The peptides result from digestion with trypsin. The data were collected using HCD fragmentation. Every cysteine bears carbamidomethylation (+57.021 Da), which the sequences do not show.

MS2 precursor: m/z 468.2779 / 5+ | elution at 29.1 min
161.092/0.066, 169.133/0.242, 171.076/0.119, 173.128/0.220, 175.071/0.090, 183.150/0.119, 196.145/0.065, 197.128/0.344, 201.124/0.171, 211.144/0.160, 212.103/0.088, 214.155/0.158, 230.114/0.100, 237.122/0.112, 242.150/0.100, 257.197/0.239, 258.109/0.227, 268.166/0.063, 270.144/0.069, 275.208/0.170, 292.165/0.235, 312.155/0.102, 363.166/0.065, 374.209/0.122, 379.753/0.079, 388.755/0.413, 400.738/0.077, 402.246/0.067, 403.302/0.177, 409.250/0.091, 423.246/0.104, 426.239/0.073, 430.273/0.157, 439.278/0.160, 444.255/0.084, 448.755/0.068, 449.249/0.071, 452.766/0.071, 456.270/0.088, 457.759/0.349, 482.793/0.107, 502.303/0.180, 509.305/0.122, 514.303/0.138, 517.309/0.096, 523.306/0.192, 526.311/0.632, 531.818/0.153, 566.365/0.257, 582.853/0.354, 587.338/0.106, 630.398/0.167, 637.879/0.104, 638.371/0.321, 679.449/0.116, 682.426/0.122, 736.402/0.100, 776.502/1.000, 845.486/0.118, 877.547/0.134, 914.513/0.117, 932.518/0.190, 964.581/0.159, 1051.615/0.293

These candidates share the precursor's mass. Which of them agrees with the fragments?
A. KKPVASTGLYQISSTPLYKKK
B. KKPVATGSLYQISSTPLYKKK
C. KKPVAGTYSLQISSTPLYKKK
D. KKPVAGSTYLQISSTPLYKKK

C (KKPVAGTYSLQISSTPLYKKK). The b and y ion matches total 16 for A, 17 for B, 20 for C and 17 for D.

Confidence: confident, 99%
Fragment assignments: internal-PV-CO (169.133), internal-SL-CO (173.128), internal-SS (175.071), internal-PL-CO (183.150), internal-PV (197.128), internal-SL (201.124), internal-PL (211.144), internal-AGT-H2O (212.103), internal-LQ-CO (214.155), internal-AGT (230.114), internal-LQ (242.150), b2 (257.197), internal-PVA (268.166), y2 (275.208), internal-YK (292.165), internal-PLY (374.209), y6 2+ (388.755), y3 (403.302), b8 2+ (423.246), y7-H2O 2+ (430.273), y7 2+ (439.278), b9-H2O 2+ (457.759), y8 2+ (482.793), internal-PLYK (502.303), b10-H2O 2+ (514.303), y9-H2O 2+ (517.309), b10 2+ (523.306), y9 2+ (526.311), y4 (566.365), y10 2+ (582.853), b11 2+ (587.338), internal-PLYKK (630.398), y11-H2O 2+ (637.879), y11-NH3 2+ (638.371), y5 (679.449), b7 (682.426), y6 (776.502), b8 (845.486), y7 (877.547), b9-H2O (914.513), b9 (932.518), y8 (964.581), y9 (1051.615)